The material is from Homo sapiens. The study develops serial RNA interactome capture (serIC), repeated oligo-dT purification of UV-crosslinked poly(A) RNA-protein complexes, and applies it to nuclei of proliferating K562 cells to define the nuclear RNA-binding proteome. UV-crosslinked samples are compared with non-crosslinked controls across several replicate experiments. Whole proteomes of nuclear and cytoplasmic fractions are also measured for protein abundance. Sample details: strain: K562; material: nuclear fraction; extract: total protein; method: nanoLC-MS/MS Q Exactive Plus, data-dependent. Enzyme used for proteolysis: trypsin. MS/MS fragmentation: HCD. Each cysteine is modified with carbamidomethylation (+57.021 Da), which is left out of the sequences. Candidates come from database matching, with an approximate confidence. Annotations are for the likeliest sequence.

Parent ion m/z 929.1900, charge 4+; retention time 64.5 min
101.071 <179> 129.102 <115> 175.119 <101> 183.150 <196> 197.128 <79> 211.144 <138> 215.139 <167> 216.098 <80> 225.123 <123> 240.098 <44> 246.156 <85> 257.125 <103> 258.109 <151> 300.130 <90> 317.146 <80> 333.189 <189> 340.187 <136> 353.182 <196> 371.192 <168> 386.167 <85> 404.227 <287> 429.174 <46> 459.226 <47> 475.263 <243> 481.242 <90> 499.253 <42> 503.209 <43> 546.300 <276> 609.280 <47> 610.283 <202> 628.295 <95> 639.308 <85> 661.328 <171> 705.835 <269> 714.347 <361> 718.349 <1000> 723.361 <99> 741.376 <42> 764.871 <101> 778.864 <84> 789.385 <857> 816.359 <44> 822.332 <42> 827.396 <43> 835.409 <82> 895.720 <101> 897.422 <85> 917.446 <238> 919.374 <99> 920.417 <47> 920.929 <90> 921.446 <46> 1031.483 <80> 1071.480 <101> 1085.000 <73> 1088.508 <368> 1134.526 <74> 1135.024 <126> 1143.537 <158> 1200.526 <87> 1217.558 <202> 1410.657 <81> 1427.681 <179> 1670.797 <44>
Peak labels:
y1: 175.119
y2: 246.156
y3: 333.189
y4: 404.227
y5: 475.263
y6: 546.300
y7: 661.328
y8: 718.349
y9: 789.385
y10: 917.446
y10 2+: 459.226
y11: 1031.483
y12: 1088.508
y13: 1217.558
y13 2+: 609.280
y15: 1427.681
y15 2+: 714.347
y16 2+: 764.871
b3: 371.192
b4: 499.253
b5: 628.295
b6: 741.376
b14 2+: 778.864
b15 2+: 835.409
b21 2+: 1143.537
y12-NH3: 1071.480
y13-NH3: 1200.526
b2-H2O: 225.123
b3-H2O: 353.182
b4-H2O: 481.242
b5-H2O: 610.283
b6-H2O: 723.361
b13-H2O: 1410.657
b13-H2O 2+: 705.835
b21-H2O 2+: 1134.526
b21-NH3 2+: 1135.024
a2: 215.139
internal PI-CO: 183.150
internal PI: 211.144
internal TN: 216.098
internal QE-H2O: 240.098
internal QQ: 257.125
internal QE: 258.109
internal GNQ: 300.130
internal TNT: 317.146
internal PIE: 340.187
internal QQE: 386.167
internal NEGQ: 429.174
internal PIEGNQ: 639.308
imm. Q: 101.071
What it could be:
1. EIQQELSSGRNEGQLNGETNTPIEGNQAGDAAASAR picked at isotope +1: 0.70
2. EIQQELSSGRNEGQLN[Deamidated]GETNTPIEGNQAGDAAASAR: 0.15
Species: Homo sapiens
Observed mass: 3712.731 Da (M+1 peak)